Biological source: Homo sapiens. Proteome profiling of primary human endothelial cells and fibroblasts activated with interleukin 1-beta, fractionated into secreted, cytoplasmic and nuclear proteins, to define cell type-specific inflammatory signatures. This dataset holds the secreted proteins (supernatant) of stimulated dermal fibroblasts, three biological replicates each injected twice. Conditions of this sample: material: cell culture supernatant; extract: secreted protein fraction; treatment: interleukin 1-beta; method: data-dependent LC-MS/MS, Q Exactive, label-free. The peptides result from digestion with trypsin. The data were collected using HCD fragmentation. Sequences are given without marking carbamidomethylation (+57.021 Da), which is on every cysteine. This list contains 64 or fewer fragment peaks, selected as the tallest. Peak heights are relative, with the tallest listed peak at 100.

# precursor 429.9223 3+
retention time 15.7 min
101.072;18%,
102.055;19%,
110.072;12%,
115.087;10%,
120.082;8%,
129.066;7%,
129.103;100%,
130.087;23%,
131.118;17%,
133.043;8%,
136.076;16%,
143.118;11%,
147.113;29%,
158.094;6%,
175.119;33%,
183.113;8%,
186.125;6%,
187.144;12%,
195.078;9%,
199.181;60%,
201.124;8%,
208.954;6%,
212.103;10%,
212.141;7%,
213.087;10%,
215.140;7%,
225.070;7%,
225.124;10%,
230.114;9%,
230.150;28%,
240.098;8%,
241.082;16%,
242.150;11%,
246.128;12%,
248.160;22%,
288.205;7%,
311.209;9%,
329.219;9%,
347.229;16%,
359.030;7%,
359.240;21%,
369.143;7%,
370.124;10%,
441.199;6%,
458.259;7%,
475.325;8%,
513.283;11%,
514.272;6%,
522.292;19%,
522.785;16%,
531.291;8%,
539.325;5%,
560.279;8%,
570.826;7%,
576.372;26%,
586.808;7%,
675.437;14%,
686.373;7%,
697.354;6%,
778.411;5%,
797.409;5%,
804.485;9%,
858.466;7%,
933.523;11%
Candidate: LLQEEVTKVTK 99%
Modified residues: none; Formula: C57H102N14O19; Protein's organism: Homo sapiens; Precursor neutral mass: 1286.745 Da; Order not fixed by the main ion series: none
Ion assignments:
101.072;18% Q immonium,
102.055;19% E immonium,
110.072;12% unassigned,
115.087;10% unassigned,
120.082;8% unassigned,
129.066;7% unassigned,
129.103;100% y1-18,
130.087;23% y1-17,
131.118;17% unassigned,
133.043;8% unassigned,
136.076;16% unassigned,
143.118;11% unassigned,
147.113;29% y1,
158.094;6% unassigned,
175.119;33% unassigned,
183.113;8% unassigned,
186.125;6% unassigned,
187.144;12% unassigned,
195.078;9% unassigned,
199.181;60% a2,
201.124;8% unassigned,
208.954;6% unassigned,
212.103;10% unassigned,
212.141;7% unassigned,
213.087;10% unassigned,
215.140;7% unassigned,
225.070;7% unassigned,
225.124;10% unassigned,
230.114;9% unassigned,
230.150;28% y2-18,
240.098;8% unassigned,
241.082;16% unassigned,
242.150;11% unassigned,
246.128;12% unassigned,
248.160;22% y2,
288.205;7% unassigned,
311.209;9% unassigned,
329.219;9% y3-18,
347.229;16% y3,
359.030;7% unassigned,
359.240;21% unassigned,
369.143;7% unassigned,
370.124;10% unassigned,
441.199;6% unassigned,
458.259;7% y8-18^2,
475.325;8% y4,
513.283;11% unassigned,
514.272;6% unassigned,
522.292;19% y9-18^2,
522.785;16% y9-17^2,
531.291;8% y9^2,
539.325;5% unassigned,
560.279;8% unassigned,
570.826;7% unassigned,
576.372;26% y5,
586.808;7% unassigned,
675.437;14% y6,
686.373;7% unassigned,
697.354;6% unassigned,
778.411;5% unassigned,
797.409;5% unassigned,
804.485;9% y7,
858.466;7% unassigned,
933.523;11% y8